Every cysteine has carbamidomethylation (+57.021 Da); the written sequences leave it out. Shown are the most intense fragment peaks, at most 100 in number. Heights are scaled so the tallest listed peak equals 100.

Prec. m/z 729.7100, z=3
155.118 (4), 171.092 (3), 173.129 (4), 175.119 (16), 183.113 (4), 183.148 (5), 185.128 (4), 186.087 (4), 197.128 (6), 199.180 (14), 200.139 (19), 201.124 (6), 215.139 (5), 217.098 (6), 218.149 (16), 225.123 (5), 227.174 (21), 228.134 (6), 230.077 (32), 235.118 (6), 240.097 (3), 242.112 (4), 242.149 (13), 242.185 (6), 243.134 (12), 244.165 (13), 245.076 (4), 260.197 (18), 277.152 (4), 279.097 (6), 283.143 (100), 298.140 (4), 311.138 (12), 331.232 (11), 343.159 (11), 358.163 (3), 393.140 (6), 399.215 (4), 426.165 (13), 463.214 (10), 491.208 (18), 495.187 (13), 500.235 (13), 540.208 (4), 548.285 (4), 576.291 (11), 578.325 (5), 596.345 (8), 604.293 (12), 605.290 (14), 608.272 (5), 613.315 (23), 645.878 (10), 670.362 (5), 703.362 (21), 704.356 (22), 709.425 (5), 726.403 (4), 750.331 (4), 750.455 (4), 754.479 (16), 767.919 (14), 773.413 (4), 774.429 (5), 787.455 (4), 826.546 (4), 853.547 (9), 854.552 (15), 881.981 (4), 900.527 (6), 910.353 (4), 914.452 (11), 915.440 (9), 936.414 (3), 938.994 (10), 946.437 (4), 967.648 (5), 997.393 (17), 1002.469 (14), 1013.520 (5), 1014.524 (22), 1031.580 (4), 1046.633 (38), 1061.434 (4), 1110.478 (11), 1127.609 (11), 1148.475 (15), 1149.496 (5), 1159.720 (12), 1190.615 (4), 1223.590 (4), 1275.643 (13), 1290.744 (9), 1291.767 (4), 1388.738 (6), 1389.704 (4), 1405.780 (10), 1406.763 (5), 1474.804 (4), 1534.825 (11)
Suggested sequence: FYDNIEDMIGYRPLSLIK (confidence 99%)
Formula: C101H155N23O29S; Calculated mass: 2186.1082 Da; Share of listed intensity explained: 29%; Bond coverage: 10 of 17; Protein: Sodium- and chloride-dependent GABA transporter 3 (Slc6a11, P31650); Protein positions: 491-508
Marked peaks:
283.143	a(2)+
1046.633	y(9)+
260.197	y(2)+
767.919	y(13)++
426.165	b(3)+
311.138	b(2)+
1159.720	y(10)+
343.159	internal DNI
1534.825	y(13)+
1405.780	y(12)+
938.994	y(16)++
645.878	y(11)++
1290.744	y(11)+
393.140	internal YDN
242.185	y(2)-H2O+
750.331	b(12)-H2O++
826.546	y(7)+
540.208	b(4)+
358.163	internal IED

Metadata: Taxonomy: Mus musculus. Conditions of this sample: material: whole brain lysate immunoprecipitate; treatment: anti-Gαo IP, GDP; dose: 100 µM nucleotide; extract: gel plug in-gel tryptic digest. The digesting enzyme was trypsin. Run on Q Exactive Plus.